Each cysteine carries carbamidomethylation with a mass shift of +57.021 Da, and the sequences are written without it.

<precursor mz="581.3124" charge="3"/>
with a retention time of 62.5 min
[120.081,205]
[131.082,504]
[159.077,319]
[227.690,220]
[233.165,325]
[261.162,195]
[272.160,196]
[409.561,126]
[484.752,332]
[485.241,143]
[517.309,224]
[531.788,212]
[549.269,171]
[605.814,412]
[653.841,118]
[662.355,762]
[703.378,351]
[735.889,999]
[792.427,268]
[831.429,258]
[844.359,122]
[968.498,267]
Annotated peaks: none
Match: no reliable match

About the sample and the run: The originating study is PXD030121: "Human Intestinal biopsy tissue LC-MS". In terms of species, the sample is from Homo sapiens. Biopsy ground in liquid nitrogen, TCA/acetone precipitation, urea solubilisation, reduction/alkylation, trypsin digestion; EASY-nLC 1200 nanoflow LC, Orbitrap Exploris 480, label-free. Conditions of this sample: material: colon biopsy tissue; clinical group: severe ulcerative colitis; treatment: none (no infliximab history). Cleaved with trypsin. The mass spectrometer used was Orbitrap Exploris 480, with HCD as the fragmentation method.